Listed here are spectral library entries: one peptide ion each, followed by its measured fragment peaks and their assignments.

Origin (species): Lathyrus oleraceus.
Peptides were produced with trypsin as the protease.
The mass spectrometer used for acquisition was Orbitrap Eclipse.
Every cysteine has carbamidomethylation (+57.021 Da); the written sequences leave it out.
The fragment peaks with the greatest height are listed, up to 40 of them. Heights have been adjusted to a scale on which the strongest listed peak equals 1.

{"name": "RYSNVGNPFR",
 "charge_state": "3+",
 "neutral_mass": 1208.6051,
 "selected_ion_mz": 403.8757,
 "mzs": [86.096,101.071,120.081,128.107,129.102,130.086,133.043,136.075,143.118,147.113,173.128,175.119,201.123,210.124,217.134,232.112,246.181,250.119,270.145,270.597,320.172,322.188,361.154,369.214,389.191,402.214,406.212,407.204,419.240,443.224,493.251,519.295,521.246,533.283,590.304,592.319,606.327,637.310,677.335,705.392],
 "intensities": [0.057,0.072,0.133,0.047,0.167,0.068,0.089,0.058,0.040,0.082,1.000,0.193,0.129,0.071,0.044,0.051,0.092,0.142,0.093,0.050,0.047,0.084,0.180,0.064,0.041,0.078,0.195,0.077,0.310,0.040,0.119,0.061,0.657,0.106,0.239,0.084,0.749,0.039,0.112,0.046],
 "annotation": ["","","imm(F)","","","","","imm(Y)","","","","y1+","","y3++","","","","","","","b2+","y2+","","","b3-H2O+","y7++","","b3+","y3+","","a4+","","b4+","y4+","y5+","","","","b6+",""]}
Probability correct: 99%

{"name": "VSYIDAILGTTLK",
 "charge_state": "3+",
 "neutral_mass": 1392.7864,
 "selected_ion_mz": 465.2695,
 "mzs": [120.081,129.102,136.076,147.113,187.108,223.108,224.104,242.114,249.160,251.103,255.145,260.197,284.125,300.156,325.224,332.162,355.160,355.199,361.246,368.230,392.183,419.158,422.278,448.257,461.205,462.294,479.216,501.305,518.227,519.316,532.245,550.253,578.283,614.390,631.311,632.400,649.322,669.362,745.484,931.549],
 "intensities": [0.135,0.116,0.318,0.123,0.162,0.180,0.095,0.194,0.120,0.105,0.089,0.166,0.131,0.111,0.138,0.113,0.073,0.135,0.128,0.175,0.112,0.094,0.227,0.092,0.140,0.109,0.087,0.161,0.134,1.000,0.183,0.165,0.093,0.102,0.092,0.955,0.156,0.079,0.079,0.098],
 "annotation": ["","y1-H2O+","imm(Y)","y1+","b2+","internal-SY-CO","","","","internal-SY","","y2+","","internal-IDA","","b3-H2O+","","","y3+","","internal-YID","","","","","y4+","internal-SYID","y5-H2O+","","y5+","","","b5+","y6-H2O+","b6-H2O+","y6+","b6+","","y7+","y9+"]}
Probability correct: 99%

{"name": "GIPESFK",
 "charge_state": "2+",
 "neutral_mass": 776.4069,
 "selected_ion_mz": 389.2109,
 "mzs": [72.081,75.055,84.044,84.081,86.096,102.055,120.081,129.066,129.102,130.086,136.076,143.118,147.044,147.113,155.082,171.113,175.119,181.097,199.108,205.064,207.113,227.103,244.166,288.204,294.182,296.125,301.188,304.159,314.135,318.149,381.214,433.209,485.251,486.254,488.319,492.246,510.257,597.286,607.309,614.313],
 "intensities": [0.067,0.114,0.101,0.361,0.638,0.078,0.179,0.106,0.447,0.171,0.737,1.000,0.073,0.285,0.054,0.137,0.281,0.107,0.143,0.065,0.058,0.187,0.121,0.055,0.125,0.066,0.058,0.505,0.227,0.114,0.329,0.086,0.077,0.147,0.219,0.123,0.253,0.100,0.489,0.099],
 "annotation": ["","","imm(E-H2O)","imm(K-NH3)","imm(L/I)","imm(E)","imm(F)","","y1-H2O+","y1-NH3+","","a2+","","y1+","","b2+","","","internal-PE-CO","","","internal-PE","","","y2+","internal-PES-H2O","","y5++","internal-PES","","y3+","","","","","y4-H2O+","y4+","","y5+",""]}
Probability correct: 99%